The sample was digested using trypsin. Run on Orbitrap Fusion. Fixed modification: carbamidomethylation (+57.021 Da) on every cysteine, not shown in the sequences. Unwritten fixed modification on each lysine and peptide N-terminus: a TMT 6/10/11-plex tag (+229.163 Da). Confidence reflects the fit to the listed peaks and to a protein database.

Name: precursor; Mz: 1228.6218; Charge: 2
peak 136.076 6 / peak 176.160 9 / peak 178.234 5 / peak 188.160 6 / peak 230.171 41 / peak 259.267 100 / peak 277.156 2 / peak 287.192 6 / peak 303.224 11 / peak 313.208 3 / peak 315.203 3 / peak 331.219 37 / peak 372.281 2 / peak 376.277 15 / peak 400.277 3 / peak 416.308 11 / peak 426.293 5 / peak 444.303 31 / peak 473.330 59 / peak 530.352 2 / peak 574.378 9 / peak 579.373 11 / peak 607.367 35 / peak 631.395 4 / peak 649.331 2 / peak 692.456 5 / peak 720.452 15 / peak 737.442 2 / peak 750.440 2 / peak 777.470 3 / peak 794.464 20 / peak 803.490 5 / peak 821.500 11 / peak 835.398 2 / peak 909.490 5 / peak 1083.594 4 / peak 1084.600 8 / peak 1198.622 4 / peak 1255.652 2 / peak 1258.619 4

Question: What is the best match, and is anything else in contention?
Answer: TIYLTFDN(deam)GYEN(deam)GYTPK (confidence 98%)

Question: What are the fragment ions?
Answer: 136.08: immonium Y, 230.17: cleaved tag, 277.16: int. IY, 303.22: a1, 331.22: b1, 376.28: y1, 416.31: a2, 426.29: b2-H2O, 444.30: b2, 473.33: y2, 574.38: y3, 579.37: a3, 607.37: b3, 692.46: a4, 720.45: b4, 737.44: y4, 794.46: y5, 803.49: b5-H2O, 821.50: b5, 909.49: y6, 1083.59: b7, 1198.62: b8, 1255.65: b9, 1258.62: y9

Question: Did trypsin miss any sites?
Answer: It has none.

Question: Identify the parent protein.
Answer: Peptidoglycan-N-acetylmuramic acid deacetylase PdaA (pdaA, O34928), residues 67 to 83.

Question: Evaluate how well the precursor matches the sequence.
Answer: Theoretical m/z 1228.6173; mass error +3.7 ppm.